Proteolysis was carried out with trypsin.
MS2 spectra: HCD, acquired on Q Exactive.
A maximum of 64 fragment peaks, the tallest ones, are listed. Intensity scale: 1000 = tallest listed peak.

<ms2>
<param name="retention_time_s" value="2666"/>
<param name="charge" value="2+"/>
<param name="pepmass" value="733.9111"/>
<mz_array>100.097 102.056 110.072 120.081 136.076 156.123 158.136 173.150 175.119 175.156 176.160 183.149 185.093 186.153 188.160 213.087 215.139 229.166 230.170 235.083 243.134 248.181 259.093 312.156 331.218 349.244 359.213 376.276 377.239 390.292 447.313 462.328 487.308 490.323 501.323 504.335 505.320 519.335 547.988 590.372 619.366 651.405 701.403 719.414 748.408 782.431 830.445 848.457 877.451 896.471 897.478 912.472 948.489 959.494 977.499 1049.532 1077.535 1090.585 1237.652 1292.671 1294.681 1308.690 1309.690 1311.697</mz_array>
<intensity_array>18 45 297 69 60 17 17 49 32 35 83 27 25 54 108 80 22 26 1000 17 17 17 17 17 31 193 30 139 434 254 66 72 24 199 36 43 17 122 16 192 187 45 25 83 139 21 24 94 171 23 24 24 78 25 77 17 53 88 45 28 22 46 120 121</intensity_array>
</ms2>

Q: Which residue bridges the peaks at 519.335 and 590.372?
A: Subtraction gives 71.037, which matches the residue mass of alanine (A) (71.037).

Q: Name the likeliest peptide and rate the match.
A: [TMT6plex]-FLEEEAE[Methyl]K[TMT6plex]
ID confidence: 90%
Other possibilities: none in contention

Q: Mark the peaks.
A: 376.276 is y(1), 519.335 is y(2), 590.372 is y(3), 719.414 is y(4), 848.457 is y(5), 977.499 is y(6), 1090.585 is y(7), 377.239 is b(1), 490.323 is b(2), 619.366 is b(3), 748.408 is b(4), 877.451 is b(5), 948.489 is b(6), 501.323 is y(2)-H2O, 701.403 is y(4)-H2O, 830.445 is y(5)-H2O, 959.494 is y(6)-H2O, 349.244 is a(1), 462.328 is a(2), 215.139 is int(LE-CO), 243.134 is int(LE), 259.093 is int(EE), 102.056 is immonium E, 120.081 is immonium F, 230.170 is tag ion